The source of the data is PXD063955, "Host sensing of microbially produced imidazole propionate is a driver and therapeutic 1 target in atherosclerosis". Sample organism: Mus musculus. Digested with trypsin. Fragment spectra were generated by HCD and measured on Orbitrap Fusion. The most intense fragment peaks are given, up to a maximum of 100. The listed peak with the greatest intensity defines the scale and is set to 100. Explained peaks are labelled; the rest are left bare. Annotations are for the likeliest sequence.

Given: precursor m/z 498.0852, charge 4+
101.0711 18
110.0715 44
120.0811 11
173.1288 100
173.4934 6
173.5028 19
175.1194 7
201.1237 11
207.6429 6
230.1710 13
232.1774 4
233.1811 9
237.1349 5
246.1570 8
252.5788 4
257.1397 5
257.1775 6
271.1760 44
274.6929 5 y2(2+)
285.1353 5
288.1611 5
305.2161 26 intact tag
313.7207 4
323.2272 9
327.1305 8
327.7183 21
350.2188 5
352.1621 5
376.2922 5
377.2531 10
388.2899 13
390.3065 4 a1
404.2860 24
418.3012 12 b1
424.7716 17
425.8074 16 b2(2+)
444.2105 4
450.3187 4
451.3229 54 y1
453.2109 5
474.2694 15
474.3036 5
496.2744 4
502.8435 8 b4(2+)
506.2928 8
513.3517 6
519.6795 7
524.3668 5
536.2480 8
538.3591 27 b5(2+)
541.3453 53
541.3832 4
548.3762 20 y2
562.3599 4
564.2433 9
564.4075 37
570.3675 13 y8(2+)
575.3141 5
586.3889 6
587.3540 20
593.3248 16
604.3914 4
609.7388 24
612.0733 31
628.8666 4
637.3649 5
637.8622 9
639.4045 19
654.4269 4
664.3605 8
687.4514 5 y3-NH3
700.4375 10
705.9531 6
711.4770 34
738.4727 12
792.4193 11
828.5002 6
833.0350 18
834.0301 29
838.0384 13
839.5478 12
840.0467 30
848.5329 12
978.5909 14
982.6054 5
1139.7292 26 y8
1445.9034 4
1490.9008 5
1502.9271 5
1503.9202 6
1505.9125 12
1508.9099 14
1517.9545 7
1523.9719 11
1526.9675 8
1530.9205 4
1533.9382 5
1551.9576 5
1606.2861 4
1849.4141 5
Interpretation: (tmtpro)-LK(tmtpro)PGAPLRPK(tmtpro), probability 0.90
Modified residues: a TMTpro tag on the N-terminus, a TMTpro tag on K2 and a TMTpro tag on K10
Chemical formula: C74[13C]21H164N18[15N]6O20
Error: +1.8 ppm
Matched intensity: 17%
Bonds covered: 6 of 9
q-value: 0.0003
Protein match: Filamin-A (Flna, Q8BTM8)
Protein positions: 269-278